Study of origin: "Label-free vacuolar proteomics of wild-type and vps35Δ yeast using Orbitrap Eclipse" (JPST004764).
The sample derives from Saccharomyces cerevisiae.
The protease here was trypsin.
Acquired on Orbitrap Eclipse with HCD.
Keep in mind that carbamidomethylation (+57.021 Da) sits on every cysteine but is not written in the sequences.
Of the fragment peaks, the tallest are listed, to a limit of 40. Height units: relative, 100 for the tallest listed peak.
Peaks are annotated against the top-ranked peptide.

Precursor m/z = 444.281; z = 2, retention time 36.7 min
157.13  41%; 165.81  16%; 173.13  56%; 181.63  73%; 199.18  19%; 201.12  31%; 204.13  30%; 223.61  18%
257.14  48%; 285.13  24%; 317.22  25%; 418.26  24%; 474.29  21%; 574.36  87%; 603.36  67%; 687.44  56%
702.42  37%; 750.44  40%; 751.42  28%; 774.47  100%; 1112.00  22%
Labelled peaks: y(2) = 204.13, y(3) = 317.22, y(4) = 418.26, y(6) = 574.36, y(7) = 687.44, y(8) = 774.47, b(2) = 201.12, a(2) = 173.13
Peptide candidates:
1. ISLGVTLGK | 99%
Modifications: none
Bond coverage: 6 of 8
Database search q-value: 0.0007
Organism: Saccharomyces cerevisiae
Neutral mass: 886.547 Da